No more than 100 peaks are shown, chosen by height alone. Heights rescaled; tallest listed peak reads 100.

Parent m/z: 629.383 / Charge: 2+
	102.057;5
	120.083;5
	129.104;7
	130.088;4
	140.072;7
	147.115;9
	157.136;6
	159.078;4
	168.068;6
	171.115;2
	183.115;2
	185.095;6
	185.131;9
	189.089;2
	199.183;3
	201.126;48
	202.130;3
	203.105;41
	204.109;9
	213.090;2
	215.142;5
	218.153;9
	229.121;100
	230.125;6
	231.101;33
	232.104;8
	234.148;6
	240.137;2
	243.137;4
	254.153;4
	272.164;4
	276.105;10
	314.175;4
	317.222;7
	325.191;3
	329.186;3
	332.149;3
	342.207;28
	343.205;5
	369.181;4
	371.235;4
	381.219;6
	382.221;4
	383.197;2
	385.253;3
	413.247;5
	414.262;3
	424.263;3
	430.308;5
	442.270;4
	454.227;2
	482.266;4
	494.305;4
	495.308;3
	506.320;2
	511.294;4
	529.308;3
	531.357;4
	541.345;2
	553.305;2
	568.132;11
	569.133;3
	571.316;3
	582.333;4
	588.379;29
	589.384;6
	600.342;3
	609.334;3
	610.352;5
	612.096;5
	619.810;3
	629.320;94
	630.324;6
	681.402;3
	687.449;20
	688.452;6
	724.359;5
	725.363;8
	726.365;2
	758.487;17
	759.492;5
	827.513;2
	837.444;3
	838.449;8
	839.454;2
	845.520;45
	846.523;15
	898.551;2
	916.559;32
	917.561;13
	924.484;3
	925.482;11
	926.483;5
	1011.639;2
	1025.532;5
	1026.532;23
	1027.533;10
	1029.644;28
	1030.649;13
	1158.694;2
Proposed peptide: VELASAVGTLVAK, probability 99%
PTMs: none
Monoisotopic mass: 1256.7340 Da
Intensity explained: 57%
Bond coverage: 12 of 12
Organism: Carnobacterium divergens
Measured neutral mass: 1256.751 Da
Peaks accounted for: 147.115: y(1); 218.153: y(2); 317.222: y(3); 430.308: y(4); 531.357: y(5); 588.379: y(6); 687.449: y(7); 758.487: y(8); 845.520: y(9); 916.559: y(10); 1029.644: y(11); 1158.694: y(12); 229.121: b(2); 342.207: b(3); 413.247: b(4); 571.316: b(6); 129.104: y(1)-18; 130.088: y(1)-17; 371.235: y(8)-17(2+); 827.513: y(9)-18; 414.262: y(9)-18(2+); 898.551: y(10)-18; 1011.639: y(11)-18; 506.320: y(11)-18(2+); 482.266: b(5)-18; 553.305: b(6)-18; 201.126: a(2); 385.253: a(4); 157.136: LA-28 internal; 159.078: AS internal; 171.115: AV internal; 185.131: LA internal; 215.142: TL internal; 243.137: EL internal; 254.153: LAS-18 internal; 272.164: LAS internal; 314.175: ELA internal; 329.186: ASAV internal; 343.205: LASA internal; 102.057: E immonium; 202.130: a(2) isotope; 230.125: b(2) isotope; 589.384: y(6) isotope; 688.452: y(7) isotope; 759.492: y(8) isotope; 846.523: y(9) isotope; 917.561: y(10) isotope; 1030.649: y(11) isotope

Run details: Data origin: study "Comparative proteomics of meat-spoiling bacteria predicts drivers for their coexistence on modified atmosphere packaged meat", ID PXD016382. Conditions of this sample: material: bacterial cells; medium: meat simulation medium; time: exponential growth phase. The protein sample was treated with trypsin for digestion. How were the spectra acquired? On Q Exactive HF-X, using HCD.